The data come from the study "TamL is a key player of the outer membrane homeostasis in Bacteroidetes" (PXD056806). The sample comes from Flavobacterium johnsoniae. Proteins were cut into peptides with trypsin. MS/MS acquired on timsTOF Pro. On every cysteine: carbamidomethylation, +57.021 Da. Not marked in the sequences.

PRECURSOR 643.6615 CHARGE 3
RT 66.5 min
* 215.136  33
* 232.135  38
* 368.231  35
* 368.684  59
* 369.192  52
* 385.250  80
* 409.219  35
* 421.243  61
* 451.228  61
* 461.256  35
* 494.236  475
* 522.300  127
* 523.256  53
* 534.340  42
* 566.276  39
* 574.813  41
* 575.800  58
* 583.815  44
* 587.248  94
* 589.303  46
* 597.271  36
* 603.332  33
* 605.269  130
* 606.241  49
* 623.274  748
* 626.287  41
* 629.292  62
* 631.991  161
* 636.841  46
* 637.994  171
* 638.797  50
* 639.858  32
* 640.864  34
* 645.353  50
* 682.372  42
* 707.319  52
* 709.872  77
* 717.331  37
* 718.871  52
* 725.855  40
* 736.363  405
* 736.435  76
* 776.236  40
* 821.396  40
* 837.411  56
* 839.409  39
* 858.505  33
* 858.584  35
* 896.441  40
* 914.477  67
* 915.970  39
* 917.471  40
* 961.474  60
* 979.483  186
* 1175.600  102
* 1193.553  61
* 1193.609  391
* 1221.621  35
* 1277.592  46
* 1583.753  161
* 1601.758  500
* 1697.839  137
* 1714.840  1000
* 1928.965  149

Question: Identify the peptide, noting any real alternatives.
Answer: TLLGIHTPDSGTIEFDGR (prob. 99%)

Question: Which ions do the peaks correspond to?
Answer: b2 at 215.14; y6²⁺ at 368.68; b4 at 385.25; internal GIHT at 409.22; y4 at 494.24; y11²⁺ at 597.27; y5-H2O at 605.27; y5 at 623.27; parent-NH3³⁺ at 637.99; y12-H2O²⁺ at 638.80; y13-H2O²⁺ at 707.32; y6 at 736.36; b7 at 736.44; y7 at 837.41; y17²⁺ at 914.48; b12-H2O at 1175.60; y11 at 1193.55; b12 at 1193.61; y15-H2O at 1583.75; y15 at 1601.76; b16 at 1697.84; y16 at 1714.84; parent at 1928.97

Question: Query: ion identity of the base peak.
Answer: The m/z 1714.840 peak is y16, meaning the last 16 residues (LGIHTPDSGTIEFDGR), charge 1+.

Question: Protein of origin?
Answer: Phospholipid/cholesterol/gamma-HCH transport system ATP-binding protein (SAMN05444388_103436, A0A1M5LER4), residues 46 to 63 (not unique: other genes encoding it, 1).